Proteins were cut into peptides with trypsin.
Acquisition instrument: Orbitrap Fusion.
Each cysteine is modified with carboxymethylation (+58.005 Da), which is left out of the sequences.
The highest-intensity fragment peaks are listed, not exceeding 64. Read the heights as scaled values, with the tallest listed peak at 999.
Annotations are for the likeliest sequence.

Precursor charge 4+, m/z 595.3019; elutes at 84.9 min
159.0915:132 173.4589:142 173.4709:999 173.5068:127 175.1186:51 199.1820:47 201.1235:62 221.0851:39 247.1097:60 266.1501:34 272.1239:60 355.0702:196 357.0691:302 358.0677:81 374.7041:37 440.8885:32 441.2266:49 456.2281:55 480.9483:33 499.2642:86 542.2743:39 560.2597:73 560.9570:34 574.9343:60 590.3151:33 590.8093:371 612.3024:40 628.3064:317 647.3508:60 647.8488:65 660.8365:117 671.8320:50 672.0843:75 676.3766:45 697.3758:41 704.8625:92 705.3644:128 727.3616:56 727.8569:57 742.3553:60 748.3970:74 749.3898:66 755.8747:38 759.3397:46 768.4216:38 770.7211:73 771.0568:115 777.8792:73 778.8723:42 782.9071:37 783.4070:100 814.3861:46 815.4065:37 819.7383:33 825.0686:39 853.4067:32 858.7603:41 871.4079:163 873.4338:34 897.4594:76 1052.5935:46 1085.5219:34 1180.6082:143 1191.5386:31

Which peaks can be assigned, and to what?
m/z 175.1186: y1
m/z 456.2281: y4
m/z 697.3758: y6
m/z 768.4216: y7
m/z 897.4594: y8
m/z 542.2743: y10^2
m/z 1180.6082: y11
m/z 590.8093: y11^2
m/z 647.3508: y12^2
m/z 704.8625: y13^2
m/z 782.9071: y15^2
m/z 499.2642: b5
m/z 628.3064: b6
m/z 814.3861: b7
m/z 871.4079: b8
m/z 853.4067: b8-H2O
m/z 272.1239: internal VDG
m/z 612.3024: internal PSVEAQ
m/z 159.0915: Imm-W
m/z 647.8488: y12^2+i
m/z 705.3644: y13^2+i

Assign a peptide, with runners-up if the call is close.
RVDGAEWGVDLPSVEAQLGSHR
Assignment confidence: firm

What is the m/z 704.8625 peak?
The signal at m/z 704.8625 is annotated y13^2: the last 13 residues (DLPSVEAQLGSHR), charge 2+.